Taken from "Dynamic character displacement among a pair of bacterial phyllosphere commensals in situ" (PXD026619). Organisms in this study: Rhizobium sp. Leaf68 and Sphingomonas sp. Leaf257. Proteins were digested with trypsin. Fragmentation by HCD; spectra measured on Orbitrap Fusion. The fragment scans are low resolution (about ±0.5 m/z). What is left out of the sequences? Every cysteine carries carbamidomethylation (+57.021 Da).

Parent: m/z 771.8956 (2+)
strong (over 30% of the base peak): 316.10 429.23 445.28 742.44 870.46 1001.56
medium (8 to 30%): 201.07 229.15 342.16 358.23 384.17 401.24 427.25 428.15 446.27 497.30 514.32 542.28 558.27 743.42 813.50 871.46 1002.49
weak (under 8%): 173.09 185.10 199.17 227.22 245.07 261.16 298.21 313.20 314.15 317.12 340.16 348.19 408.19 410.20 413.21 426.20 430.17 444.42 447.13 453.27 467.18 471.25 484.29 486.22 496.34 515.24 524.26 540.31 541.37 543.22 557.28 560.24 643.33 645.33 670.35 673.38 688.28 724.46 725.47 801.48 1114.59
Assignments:
m/z 261.16: y2 +NK
m/z 348.19: y3 +S
m/z 445.28: y4 +P
m/z 558.27: y5 +L
m/z 742.44: y7 +PS
m/z 813.50: y8 +A
m/z 870.46: y9 +G
m/z 1001.56: y10 +M
m/z 1114.59: y11 +L
m/z 201.07: b2 +AE
m/z 316.10: b3 +D
m/z 429.23: b4 +L
m/z 542.28: b5 +L
m/z 673.38: b6 +M
m/z 801.48: b8 +GA
m/z 427.25: y4-18
m/z 540.31: y5-18
m/z 724.46: y7-18
m/z 725.47: y7-17
m/z 298.21: b3-18
m/z 524.26: b5-18
m/z 173.09: a2
m/z 401.24: a4
m/z 514.32: a5
m/z 430.17: b4 13C
m/z 446.27: y4 13C
m/z 543.22: b5 13C
m/z 743.42: y7 13C
m/z 871.46: y9 13C
m/z 1002.49: y10 13C
Peptide matches:
1. AEDLLMGAPSLPSNK, probability 0.99
Modifications: none
Calculated mass: 1541.7759 Da
Share of listed intensity explained: 75%
From protein: Aspartate--tRNA(Asp/Asn) ligase (aspS, A0ABU5LL13)
Protein positions: 564-578
Order not shown by the fragments: A1-E2, P9-S10, N14-K15